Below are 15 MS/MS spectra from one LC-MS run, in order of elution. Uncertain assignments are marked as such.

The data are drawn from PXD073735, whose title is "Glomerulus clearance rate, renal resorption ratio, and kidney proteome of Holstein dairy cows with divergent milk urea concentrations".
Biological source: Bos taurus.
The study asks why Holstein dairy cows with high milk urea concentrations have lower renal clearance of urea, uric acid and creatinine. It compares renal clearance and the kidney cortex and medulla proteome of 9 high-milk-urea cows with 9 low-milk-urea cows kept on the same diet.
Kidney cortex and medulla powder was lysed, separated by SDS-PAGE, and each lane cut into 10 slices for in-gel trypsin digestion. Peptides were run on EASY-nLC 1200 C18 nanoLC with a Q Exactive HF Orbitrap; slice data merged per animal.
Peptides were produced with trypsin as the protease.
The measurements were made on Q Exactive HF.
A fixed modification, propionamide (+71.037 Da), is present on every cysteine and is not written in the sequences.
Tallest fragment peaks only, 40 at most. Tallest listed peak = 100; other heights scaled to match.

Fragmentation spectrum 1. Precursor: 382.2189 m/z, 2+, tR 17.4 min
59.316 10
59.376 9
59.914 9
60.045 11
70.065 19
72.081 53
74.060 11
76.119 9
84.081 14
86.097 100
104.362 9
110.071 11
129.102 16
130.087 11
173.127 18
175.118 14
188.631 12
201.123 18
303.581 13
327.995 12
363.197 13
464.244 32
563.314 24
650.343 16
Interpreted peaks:
imm(S): 60.045
imm(V): 72.081
imm(T): 74.060
imm(L/I): 86.097
a2: 173.127
y1: 175.118
b2: 201.123
y3: 363.197
y4: 464.244
y5: 563.314
y6: 650.343
Match: LSVTSTR (probable, 90%)
Chemical formula: C31H58N10O12; Precursor mass error: -0.4 ppm

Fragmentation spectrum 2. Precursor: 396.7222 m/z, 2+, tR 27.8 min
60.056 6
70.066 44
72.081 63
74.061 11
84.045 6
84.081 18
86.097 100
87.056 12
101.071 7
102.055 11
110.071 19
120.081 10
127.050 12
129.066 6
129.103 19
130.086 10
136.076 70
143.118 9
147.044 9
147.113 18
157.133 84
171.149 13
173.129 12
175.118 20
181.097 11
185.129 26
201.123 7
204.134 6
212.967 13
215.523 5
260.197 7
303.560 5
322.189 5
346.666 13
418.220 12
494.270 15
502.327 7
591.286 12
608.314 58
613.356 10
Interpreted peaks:
imm(T): 74.061
imm(L/I): 86.097
imm(N): 87.056
imm(F): 120.081
a2: 157.133
y1: 175.118
b2: 185.129
y2: 322.189
y4: 494.270
y5-17: 591.286
y5: 608.314
Match: ALNATFR (uncertain, 60%); else something unlisted (uncertain, 40%)

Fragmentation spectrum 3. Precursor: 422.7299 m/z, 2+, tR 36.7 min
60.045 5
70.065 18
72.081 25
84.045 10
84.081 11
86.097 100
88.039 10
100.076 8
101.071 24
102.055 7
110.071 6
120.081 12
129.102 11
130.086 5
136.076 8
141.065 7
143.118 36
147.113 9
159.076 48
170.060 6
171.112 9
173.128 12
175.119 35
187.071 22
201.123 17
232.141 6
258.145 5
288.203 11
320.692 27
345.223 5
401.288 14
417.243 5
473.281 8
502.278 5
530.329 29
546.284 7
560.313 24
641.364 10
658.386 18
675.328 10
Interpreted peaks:
imm(E-18): 84.045
imm(L/I): 86.097
a1: 88.039
imm(Q): 101.071
imm(E): 102.055
a2: 159.076
y1: 175.119
b2: 187.071
y2: 288.203
y5-18(2+): 320.692
y3: 401.288
y4: 530.329
y5-17: 641.364
y5: 658.386
Match: DAQELLR (probable, 85%); else something unlisted (outside chance, 15%)
Chemical formula: C35H61N11O13; Precursor mass error: +0.3 ppm

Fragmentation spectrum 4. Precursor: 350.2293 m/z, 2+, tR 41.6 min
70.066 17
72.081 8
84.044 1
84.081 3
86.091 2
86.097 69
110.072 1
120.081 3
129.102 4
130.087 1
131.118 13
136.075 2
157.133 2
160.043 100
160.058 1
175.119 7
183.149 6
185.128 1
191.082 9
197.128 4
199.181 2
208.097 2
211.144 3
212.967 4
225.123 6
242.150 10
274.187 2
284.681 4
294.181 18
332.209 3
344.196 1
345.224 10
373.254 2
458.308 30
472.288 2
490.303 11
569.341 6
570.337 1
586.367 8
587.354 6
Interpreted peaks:
imm(L/I): 86.097
a2: 157.133
y1: 175.119
b2: 185.128
b3: 242.150
y3: 345.224
y4: 458.308
y6-17: 569.341
y6: 586.367
Match: LAGLGLR (uncertain, 55%); else something unlisted (uncertain, 45%)

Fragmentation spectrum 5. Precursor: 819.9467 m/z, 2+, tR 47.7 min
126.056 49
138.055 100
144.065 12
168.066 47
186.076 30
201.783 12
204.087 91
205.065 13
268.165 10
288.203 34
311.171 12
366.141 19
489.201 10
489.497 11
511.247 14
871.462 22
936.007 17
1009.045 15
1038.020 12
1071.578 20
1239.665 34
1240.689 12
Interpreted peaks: none made
Match: no confident match

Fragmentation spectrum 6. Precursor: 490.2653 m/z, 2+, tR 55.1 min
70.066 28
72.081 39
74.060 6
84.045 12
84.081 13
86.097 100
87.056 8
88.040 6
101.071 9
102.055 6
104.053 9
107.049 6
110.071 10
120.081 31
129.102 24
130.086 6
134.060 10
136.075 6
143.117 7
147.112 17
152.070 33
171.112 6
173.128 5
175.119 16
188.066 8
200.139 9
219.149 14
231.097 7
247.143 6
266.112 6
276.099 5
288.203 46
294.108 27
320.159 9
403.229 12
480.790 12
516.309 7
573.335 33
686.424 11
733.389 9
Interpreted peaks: none made
Match: no peptide assigned

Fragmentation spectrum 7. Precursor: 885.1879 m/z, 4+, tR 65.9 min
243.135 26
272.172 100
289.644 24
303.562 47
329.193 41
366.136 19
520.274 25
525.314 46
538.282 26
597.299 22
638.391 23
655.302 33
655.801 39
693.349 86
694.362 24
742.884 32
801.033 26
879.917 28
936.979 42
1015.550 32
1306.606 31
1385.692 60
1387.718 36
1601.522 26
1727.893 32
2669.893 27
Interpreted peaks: none made
Match: not identified

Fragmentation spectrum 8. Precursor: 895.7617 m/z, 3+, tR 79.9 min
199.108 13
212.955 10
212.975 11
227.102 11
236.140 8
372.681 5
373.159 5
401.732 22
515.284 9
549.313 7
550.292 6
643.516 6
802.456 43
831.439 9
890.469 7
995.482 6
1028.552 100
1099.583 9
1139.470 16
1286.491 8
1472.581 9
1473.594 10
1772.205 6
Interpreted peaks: none made
Match: no peptide assigned

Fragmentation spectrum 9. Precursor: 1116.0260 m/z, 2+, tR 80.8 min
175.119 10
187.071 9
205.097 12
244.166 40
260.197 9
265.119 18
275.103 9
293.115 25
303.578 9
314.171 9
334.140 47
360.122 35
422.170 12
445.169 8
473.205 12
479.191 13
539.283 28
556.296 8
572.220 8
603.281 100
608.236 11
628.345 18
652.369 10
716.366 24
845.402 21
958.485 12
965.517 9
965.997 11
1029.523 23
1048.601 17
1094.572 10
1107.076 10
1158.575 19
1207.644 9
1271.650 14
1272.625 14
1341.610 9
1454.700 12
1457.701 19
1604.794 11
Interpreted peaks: none made
Match: no confident match
Some peaks fit a peptide that may have been co-isolated: EYFGEFGEIEAIELPM[+15.9949]DPK, 2+, precursor 1115.51. Ions: y2 244.166, b2 293.115, y5 603.281, y6 716.366, y7 845.402, y8 958.485, y9 1029.523, y10 1158.575, y11 1271.650, y14 1604.794

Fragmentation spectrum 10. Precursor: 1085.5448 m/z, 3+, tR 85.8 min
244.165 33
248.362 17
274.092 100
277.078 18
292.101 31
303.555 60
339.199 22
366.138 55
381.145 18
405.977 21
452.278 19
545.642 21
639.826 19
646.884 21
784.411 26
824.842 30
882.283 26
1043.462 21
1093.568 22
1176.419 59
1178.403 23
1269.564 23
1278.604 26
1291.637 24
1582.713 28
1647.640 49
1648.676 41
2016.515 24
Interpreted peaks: none made
Match: no reliable match

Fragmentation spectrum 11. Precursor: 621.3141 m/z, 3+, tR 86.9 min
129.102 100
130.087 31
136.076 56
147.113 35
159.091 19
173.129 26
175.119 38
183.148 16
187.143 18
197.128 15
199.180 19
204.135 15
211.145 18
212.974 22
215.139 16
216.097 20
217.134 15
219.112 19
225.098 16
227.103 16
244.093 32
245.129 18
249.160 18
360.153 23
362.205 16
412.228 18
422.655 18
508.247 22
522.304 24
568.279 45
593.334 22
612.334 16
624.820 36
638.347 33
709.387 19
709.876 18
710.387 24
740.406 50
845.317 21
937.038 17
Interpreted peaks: none made
Match: no peptide assigned

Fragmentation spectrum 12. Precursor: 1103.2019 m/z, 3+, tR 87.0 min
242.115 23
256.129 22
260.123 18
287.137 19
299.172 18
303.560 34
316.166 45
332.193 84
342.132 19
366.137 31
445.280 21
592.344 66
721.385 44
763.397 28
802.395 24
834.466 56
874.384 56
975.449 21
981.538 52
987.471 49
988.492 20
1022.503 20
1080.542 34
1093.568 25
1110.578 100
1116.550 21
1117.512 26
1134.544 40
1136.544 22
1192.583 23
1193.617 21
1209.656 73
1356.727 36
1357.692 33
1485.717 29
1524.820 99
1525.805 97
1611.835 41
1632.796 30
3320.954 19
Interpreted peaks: none made
Match: no confident match

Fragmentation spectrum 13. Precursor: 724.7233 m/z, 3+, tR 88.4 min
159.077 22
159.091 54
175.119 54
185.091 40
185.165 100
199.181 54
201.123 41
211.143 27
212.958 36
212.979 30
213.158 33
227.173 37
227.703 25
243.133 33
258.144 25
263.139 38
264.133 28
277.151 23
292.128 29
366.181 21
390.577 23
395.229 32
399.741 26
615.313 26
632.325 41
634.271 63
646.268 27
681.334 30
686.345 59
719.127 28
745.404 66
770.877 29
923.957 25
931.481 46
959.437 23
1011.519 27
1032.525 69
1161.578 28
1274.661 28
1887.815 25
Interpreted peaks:
imm(W): 159.091
a2: 185.165
b2: 213.158
y2-18: 258.144
internal-LPSP: 395.229
y5: 632.325
internal-PSPLYQ: 686.345
y6: 745.404
y7: 931.481
y8: 1032.525
y9: 1161.578
y10: 1274.661
Match: VLPSPLYQIETWLQEVEK (probable, 90%)
Chemical formula: C102H158N22O30; Precursor mass error: -1.5 ppm; Species: Bos taurus

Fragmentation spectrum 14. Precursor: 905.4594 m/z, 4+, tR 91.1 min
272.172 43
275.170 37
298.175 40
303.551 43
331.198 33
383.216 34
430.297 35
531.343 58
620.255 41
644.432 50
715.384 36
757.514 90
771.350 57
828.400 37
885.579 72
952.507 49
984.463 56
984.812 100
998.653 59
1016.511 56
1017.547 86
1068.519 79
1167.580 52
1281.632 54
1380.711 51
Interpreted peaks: none made
Match: no reliable match

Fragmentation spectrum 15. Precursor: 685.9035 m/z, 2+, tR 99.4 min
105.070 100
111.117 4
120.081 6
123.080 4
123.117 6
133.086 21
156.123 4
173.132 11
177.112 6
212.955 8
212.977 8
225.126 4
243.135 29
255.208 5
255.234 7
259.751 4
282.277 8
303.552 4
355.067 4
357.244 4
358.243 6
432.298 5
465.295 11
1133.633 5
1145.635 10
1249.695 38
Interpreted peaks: none made
Match: unidentified